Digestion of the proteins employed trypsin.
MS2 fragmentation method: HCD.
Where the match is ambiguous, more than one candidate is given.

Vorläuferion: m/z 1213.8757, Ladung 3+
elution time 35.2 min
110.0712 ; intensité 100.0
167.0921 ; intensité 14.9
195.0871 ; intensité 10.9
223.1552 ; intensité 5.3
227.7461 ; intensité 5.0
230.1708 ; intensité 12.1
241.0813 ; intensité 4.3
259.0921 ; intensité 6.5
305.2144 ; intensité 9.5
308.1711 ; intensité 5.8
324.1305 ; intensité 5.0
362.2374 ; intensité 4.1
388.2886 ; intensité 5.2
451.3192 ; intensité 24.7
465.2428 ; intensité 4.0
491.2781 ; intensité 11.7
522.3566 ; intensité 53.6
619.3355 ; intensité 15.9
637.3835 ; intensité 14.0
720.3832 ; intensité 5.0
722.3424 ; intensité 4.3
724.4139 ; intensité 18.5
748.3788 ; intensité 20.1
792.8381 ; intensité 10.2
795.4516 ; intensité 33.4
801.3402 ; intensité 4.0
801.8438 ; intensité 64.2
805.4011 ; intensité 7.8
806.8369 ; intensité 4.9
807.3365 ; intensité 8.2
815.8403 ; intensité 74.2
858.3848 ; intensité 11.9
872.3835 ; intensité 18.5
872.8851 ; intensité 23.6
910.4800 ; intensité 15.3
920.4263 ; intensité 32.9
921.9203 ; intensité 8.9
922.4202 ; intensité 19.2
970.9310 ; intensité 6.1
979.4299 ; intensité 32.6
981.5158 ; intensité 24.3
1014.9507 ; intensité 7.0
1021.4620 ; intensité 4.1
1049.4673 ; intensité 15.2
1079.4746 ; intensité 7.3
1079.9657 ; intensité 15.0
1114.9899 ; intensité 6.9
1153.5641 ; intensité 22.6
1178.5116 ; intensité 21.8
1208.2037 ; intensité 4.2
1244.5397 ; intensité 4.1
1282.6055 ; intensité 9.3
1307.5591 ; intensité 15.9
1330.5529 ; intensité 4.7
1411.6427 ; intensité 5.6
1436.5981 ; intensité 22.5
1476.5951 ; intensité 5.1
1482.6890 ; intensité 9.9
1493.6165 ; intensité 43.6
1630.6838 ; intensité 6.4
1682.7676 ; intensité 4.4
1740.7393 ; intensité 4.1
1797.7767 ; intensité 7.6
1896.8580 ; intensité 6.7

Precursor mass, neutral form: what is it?
Subtract 1.00728 from the m/z and multiply the result by 3: 3638.605 Da.

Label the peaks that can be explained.
y1 = 451.32, y2 = 522.36, y3 = 637.38, y4 = 724.41, y5 = 795.45, y6 = 910.48, y7 = 981.52, y9 = 1153.56, y10 = 1282.61, y11 = 1411.64, y12 = 1482.69, y14 = 1682.77, y15 = 1797.78, y16 = 1896.86, b1 = 362.24, b2 = 491.28, b3 = 619.34, b4 = 748.38, b5 = 805.40, b6 = 920.43, b7 = 1049.47, b8 = 1178.51, b9 = 1307.56, b10 = 1436.60, b11 = 1493.62, b12 = 1630.68, b12^2 = 815.84, b13^2 = 872.38, b14^2 = 921.92, b15^2 = 979.43, b16^2 = 1014.95, b17^2 = 1079.47, b18^2 = 1114.99, b11-NH3 = 1476.60, b12-H2O^2 = 806.84, b12-NH3^2 = 807.34, a4 = 720.38, prec-NH3^3 = 1208.20, GH-CO internal = 167.09, GH internal = 195.09, EE-H2O internal = 241.08, EE internal = 259.09, GHI internal = 308.17, EGH internal = 324.13, HIVD internal = 465.24, immonium H = 110.07, cleaved tag = 305.21, b13^2 isotope = 872.89, b14^2 isotope = 922.42

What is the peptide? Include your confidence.
1) [TMTpro]-GEQEGDEEEEGHIVDAEAEEGDADASDAK[TMTpro], 0.99

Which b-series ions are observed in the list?
b1, b2, b3, b4, b5, b6, b7, b8, b9, b10, b11, b12, b13, b14, b15, b16, b17 and b18.

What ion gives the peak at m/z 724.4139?
Identity of m/z 724.4139: y4 - the last 4 residues (SDAK), charge 1+.